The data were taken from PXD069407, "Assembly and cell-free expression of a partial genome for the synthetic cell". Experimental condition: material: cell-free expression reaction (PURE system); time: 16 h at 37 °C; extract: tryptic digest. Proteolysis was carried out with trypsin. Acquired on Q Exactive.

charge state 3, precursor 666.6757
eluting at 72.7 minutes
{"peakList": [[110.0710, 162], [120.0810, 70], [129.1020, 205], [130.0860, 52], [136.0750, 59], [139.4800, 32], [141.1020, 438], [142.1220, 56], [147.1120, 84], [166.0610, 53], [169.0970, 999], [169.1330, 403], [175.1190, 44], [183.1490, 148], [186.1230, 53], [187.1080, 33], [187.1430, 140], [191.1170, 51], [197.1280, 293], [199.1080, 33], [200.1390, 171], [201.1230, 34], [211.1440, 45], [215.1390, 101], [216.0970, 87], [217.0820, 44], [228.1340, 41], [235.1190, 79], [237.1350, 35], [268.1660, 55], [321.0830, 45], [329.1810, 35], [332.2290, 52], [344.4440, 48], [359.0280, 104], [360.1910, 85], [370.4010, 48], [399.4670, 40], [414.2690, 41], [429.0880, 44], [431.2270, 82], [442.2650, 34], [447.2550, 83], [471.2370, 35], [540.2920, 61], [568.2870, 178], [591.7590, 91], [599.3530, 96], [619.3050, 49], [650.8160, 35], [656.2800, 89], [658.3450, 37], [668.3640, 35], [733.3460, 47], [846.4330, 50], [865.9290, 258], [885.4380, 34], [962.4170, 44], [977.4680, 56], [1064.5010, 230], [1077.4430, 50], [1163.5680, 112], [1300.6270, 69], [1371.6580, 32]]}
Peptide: APVPVYAHVSMINGDDGKK
Confidence in the match: 99%
Chemical formula: C88H140N24O27S | Monoisotopic mass: 1997.0040 Da | Share of listed intensity explained: 69% | Cleavages seen: 13 of 18 | Neutral mass: 1997.005 Da | Stretches of unproven order: A1-P2, P4-Y6, G14-D15, G17-K18
Peaks accounted for: 147.1120: y1+; 332.2290: y3+; 447.2550: y4+; 619.3050: y6+; 733.3460: y7+; 846.4330: y8+; 977.4680: y9+; 1064.5010: y10+; 1163.5680: y11+; 1300.6270: y12+; 650.8160: y12++; 1371.6580: y13+; 865.9290: y16++; 169.0970: b2+; 268.1660: b3+; 129.1020: y1-H2O+; 130.0860: y1-NH3+; 141.1020: a2+; 169.1330: int. PV-CO; 186.1230: int. GK; 187.1080: int. VS; 197.1280: int. PV; 200.1390: int. IN-CO; 228.1340: int. IN; 237.1350: int. HV; 360.1910: int. PVY; 431.2270: int. PVYA; 471.2370: int. VYAH; 568.2870: int. PVYAH; 110.0710: immonium H; 136.0750: immonium Y